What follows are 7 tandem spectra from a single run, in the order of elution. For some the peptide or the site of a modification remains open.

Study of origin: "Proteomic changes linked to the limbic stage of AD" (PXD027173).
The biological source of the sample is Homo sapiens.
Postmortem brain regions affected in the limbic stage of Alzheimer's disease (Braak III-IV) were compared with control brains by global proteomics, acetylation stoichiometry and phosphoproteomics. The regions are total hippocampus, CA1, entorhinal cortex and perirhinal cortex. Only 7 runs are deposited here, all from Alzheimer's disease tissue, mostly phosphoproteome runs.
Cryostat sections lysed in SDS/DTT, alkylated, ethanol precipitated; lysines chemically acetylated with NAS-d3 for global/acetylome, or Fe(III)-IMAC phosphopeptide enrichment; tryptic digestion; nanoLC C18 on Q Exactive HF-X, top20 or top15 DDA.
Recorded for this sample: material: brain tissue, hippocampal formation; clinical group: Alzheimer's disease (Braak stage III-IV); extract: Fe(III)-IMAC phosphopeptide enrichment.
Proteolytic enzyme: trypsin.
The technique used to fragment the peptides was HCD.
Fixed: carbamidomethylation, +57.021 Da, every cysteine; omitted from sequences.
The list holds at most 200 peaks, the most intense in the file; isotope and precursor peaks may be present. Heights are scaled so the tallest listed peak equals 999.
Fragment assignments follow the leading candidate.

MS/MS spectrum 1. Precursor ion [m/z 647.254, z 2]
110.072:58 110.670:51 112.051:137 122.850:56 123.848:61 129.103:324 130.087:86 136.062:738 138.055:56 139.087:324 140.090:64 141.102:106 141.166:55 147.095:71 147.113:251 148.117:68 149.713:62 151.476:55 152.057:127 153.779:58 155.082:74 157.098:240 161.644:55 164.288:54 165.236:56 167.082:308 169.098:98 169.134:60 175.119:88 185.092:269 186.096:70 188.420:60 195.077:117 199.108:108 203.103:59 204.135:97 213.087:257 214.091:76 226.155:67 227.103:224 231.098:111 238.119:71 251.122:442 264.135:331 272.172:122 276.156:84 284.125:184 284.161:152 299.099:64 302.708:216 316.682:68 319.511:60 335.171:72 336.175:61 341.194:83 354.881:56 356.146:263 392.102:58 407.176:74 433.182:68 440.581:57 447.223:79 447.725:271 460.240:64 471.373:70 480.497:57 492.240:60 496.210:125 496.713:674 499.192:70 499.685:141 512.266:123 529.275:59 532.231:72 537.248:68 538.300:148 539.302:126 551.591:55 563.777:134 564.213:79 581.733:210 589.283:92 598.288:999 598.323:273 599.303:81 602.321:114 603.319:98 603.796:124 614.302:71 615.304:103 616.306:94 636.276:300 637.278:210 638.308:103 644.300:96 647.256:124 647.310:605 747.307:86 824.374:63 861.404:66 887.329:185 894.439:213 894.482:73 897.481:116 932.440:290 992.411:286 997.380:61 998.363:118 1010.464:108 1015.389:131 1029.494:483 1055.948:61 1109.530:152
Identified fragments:
a2+	251.122
y1-H2O+	129.103
y1+	147.113
y9++	581.733
y7+	887.329
y8-NH3++	499.685
y8+	1015.389
prec++	647.256
y8-NH3+	998.363
y2+	204.135
y6+	644.300
y1-NH3+	130.087
y3+	341.194
b3+	407.176
y8-H2O++	499.192
y1+ M+1	148.117
y8-H2O+	997.380
y5+	529.275
H immonium	110.072
Rank 1: MFQY(ph)DSTHGK
Confidence: 0.90
Species: Homo sapiens

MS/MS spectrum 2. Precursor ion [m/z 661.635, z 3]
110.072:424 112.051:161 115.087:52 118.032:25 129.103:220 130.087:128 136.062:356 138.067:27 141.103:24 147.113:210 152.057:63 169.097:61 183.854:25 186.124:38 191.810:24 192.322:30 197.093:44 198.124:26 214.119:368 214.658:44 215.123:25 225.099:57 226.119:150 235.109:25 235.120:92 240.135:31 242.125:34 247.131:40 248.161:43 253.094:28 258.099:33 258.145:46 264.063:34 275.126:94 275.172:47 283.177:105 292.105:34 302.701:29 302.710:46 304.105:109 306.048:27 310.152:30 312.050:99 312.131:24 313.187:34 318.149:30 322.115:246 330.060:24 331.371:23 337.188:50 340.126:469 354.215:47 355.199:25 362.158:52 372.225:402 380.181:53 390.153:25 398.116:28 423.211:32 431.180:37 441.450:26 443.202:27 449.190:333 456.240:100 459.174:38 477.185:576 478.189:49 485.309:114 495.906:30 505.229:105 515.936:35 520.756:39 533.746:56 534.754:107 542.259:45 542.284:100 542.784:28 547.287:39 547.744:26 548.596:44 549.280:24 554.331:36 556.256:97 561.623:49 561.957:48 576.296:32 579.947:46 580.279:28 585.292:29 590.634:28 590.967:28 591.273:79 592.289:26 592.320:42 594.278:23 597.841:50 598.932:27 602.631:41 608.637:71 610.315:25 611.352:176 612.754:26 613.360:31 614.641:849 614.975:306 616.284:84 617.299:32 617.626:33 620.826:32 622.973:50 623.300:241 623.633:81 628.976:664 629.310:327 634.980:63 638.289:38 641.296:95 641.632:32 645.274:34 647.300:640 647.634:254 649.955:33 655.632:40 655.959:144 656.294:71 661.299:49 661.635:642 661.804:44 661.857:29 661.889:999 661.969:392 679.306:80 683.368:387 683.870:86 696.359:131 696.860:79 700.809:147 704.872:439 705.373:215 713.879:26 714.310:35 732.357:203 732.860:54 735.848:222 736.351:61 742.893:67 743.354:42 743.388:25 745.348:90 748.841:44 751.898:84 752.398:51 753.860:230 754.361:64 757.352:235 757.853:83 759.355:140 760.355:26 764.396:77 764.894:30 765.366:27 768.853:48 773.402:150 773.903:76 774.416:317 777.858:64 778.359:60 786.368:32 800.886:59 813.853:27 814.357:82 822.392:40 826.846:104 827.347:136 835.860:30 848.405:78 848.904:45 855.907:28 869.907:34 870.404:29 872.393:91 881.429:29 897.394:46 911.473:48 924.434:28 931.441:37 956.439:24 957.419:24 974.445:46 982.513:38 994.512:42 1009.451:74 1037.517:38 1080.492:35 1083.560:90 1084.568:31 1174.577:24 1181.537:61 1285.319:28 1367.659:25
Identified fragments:
b4+	477.185
b3+	340.126
H immonium	110.072
y3+	372.225
a4+	449.190
y7-H3PO4+	774.416
b3-H2O+	322.115
y1-H2O+	129.103
y1+	147.113
y6-H3PO4+	611.352
y1-NH3+	130.087
y4+	485.309
y8++	505.229
y8-H3PO4++	456.240
y10-H3PO4++	542.284
y7+	872.393
y10-H3PO4+	1083.560
y10++	591.273
y8+	1009.451
y10+	1181.537
internal SHH	362.158
b4+ M+1	478.189
y8-H3PO4+	911.473
y2+	275.172
y3-H2O+	354.215
y2-NH3+	258.145
prec-NH3+++	655.632
b4-H2O+	459.174
y9-H3PO4+	982.513
y5-H3PO4+	554.331
y9+	1080.492
b6+	645.274
y10-H3PO4+ M+1	1084.568
internal TAH	310.152
y15-H2O++	881.429
y10-H3PO4++ M+1	542.784
b8-NH3++	443.202
y3-NH3+	355.199
a3+	312.131
b9-NH3+	956.439
Rank 1: DSHHPARTAHYGS(ph)LPQK selected as M+1
Confidence: 0.90
Species: Homo sapiens

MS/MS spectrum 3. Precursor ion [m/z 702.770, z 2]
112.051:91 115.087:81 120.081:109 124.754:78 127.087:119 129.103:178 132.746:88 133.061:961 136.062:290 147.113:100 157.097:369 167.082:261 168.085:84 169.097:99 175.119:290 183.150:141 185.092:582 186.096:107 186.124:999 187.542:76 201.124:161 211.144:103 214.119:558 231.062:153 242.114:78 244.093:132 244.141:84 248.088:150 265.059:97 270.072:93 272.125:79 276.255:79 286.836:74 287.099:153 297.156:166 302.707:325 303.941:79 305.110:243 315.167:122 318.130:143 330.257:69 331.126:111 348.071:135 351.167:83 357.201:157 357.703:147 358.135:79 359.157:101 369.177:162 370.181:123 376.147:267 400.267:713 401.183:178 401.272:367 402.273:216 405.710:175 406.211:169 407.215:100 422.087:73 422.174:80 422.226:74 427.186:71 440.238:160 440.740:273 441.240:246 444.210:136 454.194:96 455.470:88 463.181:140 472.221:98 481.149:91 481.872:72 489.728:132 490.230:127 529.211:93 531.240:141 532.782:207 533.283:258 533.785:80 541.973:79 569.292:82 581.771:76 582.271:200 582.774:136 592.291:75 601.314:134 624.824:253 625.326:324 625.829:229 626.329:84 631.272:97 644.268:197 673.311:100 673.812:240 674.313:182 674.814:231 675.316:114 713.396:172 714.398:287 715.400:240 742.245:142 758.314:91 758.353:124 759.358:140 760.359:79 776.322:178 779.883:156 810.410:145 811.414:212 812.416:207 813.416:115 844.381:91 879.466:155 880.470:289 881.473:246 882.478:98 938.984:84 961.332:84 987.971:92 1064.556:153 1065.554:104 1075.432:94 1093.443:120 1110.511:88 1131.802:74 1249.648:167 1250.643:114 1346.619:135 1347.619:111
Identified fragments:
a2+	186.124
y1+	133.061
b2+	214.119
y4+	376.147
y3+	305.110
y8-H3PO4+	776.322
b3-H2O+	297.156
y2-NH3+	231.062
y3-H2O+	287.099
y2+	248.088
internal TES	318.130
b5+	531.240
y5+	463.181
b4+	444.210
internal AGD	244.093
b3+	315.167
y11-H3PO4+	1093.443
internal SAGD	331.126
F immonium	120.081
b8-H3PO4+	844.381
y9+	961.332
y4-H2O+	358.135
b4-NH3+	427.186
Rank 1: NVTESPS(ph)FSAGDN
Confidence: 0.85
Also possible: NVTES(ph)PSFSAGDN [0.10]; NVTESPSFS(ph)AGDN [0.05]
Species: Homo sapiens

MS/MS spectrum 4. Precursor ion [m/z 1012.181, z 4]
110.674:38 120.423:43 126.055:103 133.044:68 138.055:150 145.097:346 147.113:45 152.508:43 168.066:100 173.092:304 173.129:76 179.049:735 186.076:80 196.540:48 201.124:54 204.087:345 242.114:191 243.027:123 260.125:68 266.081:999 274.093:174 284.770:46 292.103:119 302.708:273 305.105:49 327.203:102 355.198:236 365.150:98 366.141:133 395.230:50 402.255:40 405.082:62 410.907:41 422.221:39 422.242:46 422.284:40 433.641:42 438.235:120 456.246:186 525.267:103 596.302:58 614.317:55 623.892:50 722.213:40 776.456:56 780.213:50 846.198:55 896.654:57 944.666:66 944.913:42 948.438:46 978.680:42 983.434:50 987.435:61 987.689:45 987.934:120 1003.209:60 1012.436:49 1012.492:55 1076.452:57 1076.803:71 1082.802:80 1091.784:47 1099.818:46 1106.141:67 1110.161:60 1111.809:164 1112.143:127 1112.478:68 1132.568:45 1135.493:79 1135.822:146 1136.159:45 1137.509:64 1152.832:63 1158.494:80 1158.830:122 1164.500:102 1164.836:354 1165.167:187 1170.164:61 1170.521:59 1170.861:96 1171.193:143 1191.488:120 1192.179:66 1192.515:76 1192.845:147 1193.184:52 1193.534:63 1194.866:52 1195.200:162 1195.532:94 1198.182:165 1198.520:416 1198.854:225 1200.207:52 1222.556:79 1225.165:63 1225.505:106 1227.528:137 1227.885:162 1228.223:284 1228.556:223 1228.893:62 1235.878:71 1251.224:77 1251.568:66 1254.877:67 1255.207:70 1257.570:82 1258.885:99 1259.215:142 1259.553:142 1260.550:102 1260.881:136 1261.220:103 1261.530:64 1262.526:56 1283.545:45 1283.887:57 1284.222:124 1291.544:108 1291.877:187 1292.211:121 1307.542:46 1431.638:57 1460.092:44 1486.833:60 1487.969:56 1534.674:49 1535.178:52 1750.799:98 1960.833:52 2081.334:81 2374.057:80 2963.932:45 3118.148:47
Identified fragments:
y2+	266.081
y1+	179.049
a2+	145.097
b2+	173.092
b4-H2O+	355.198
b3-H2O+	242.114
y36+++ M+1	1291.877
b5-H2O+	456.246
b35+++	1227.528
y36+++ M+2	1292.211
prec-H3PO4++++ M+2	987.934
y36+++	1291.544
y3+	365.150
b3+	260.125
C(cam) immonium	133.044
y11+	1261.530
prec-H3PO4++++	987.435
y13+	1431.638
y9+	1076.452
y11+ M+1	1262.526
b7-H2O+	614.317
b30++ M+1	1535.178
b30++	1534.674
b25++	1307.542
prec-H3PO4++++ M+1	987.689
Rank 1: TASLTSASS(ph)VDGSRPQACTHSESSEGLGQVNHTMEVSC selected as M+1
Confidence: 0.10
Also possible: TASLTSAS(ph)SVDGSRPQACTHSESSEGLGQVNHTMEVSC selected as M+1 [0.10]; TASLTS(ph)ASSVDGSRPQACTHSESSEGLGQVNHTMEVSC selected as M+1 [0.05]; TASLTSASSVDGSRPQACTHS(ph)ESSEGLGQVNHTMEVSC selected as M+1 [0.05]

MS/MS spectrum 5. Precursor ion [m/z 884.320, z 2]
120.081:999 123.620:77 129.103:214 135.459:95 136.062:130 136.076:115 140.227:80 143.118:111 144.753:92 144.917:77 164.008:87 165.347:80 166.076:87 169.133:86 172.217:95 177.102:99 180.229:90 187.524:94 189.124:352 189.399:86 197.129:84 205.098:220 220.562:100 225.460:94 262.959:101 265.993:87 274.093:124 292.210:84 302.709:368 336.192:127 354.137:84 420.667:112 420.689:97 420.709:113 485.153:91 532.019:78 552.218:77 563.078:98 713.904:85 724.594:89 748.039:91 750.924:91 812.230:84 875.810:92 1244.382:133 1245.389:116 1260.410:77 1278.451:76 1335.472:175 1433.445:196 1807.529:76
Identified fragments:
F immonium	120.081
y2+	189.124
b10+	1244.382
y3+	336.192
b10+ M+1	1245.389
prec-NH3++	875.810
Rank 1: KEESEES(ph)DDDMGFGL
Confidence: 0.35
Also possible: KEES(ph)EESDDDMGFGL [0.25]

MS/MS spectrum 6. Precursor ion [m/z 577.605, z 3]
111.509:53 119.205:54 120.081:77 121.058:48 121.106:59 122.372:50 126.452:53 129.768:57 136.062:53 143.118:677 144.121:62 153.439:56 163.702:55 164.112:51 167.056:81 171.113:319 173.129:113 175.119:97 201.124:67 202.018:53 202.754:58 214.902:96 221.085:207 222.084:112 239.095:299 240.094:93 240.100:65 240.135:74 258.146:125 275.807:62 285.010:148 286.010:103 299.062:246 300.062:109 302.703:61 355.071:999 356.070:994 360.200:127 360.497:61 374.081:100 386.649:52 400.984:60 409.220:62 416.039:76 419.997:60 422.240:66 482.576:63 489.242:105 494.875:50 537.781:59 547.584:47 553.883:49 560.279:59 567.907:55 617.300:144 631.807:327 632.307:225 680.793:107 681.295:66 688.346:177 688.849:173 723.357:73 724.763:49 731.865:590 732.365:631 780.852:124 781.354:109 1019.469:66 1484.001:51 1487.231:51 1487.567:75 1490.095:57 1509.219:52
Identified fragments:
a2+	143.118
y13-H3PO4++ M+1	732.365
y13-H3PO4++	731.865
y11-H3PO4++	631.807
b2+	171.113
y11-H3PO4++ M+1	632.307
y12-H3PO4++	688.346
y12-H3PO4++ M+1	688.849
y6+	617.300
y3+	360.200
b3+	258.146
y13++	780.852
y13++ M+1	781.354
y11++	680.793
y4+	489.242
y1+	175.119
F immonium	120.081
b3-H2O+	240.135
y11++ M+1	681.295
y9-H3PO4+	1019.469
a2+ M+1	144.121
y5+	560.279
Rank 1: GLSLSRFS(ph)WGAEGQR
Confidence: 0.95
Also possible: GLSLS(ph)RFSWGAEGQR [0.05]
Species: Homo sapiens

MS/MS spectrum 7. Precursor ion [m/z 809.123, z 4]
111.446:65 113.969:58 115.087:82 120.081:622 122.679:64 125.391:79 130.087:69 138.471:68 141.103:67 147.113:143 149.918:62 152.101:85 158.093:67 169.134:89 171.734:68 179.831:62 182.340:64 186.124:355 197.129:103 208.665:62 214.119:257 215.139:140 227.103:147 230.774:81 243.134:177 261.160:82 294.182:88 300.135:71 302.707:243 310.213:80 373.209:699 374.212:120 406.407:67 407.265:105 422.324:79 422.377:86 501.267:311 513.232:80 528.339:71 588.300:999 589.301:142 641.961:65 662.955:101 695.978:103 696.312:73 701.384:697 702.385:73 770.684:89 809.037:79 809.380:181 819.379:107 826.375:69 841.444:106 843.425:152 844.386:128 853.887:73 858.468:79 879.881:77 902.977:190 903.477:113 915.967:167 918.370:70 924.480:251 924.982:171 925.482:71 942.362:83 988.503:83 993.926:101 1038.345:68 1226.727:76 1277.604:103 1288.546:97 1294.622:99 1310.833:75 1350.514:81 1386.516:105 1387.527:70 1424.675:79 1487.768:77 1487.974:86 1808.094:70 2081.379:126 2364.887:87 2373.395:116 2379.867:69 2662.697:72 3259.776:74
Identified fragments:
y6+	588.300
y3+	373.209
y7+	701.384
F immonium	120.081
a2+	186.124
y5+	501.267
b2+	214.119
internal PE	227.103
y1+	147.113
y6+ M+1	589.301
b8-H3PO4+	844.386
y3+ M+1	374.212
internal PPVL	407.265
b13+	1386.516
internal PV	197.129
b13-H3PO4+	1288.546
internal PV-CO	169.134
internal PPV	294.182
b8+	942.362
internal LF	261.160
internal PVL	310.213
b5-H3PO4+	513.232
y7+ M+1	702.385
b13+ M+1	1387.527
y1-NH3+	130.087
Rank 1: NVTES(ph)PSFSAGDNPPVLFSSDFRISGAPEK selected as M+1
Confidence: 0.70
Also possible: NVT(ph)ESPSFSAGDN(deam)PPVLFSSDFRISGAPEK [0.05]; NVT(ph)ESPSFSAGDNPPVLFSSDFRISGAPEK selected as M+1 [0.05]; NVTESPS(ph)FSAGDNPPVLFSSDFRISGAPEK selected as M+1 [0.05]
Species: Homo sapiens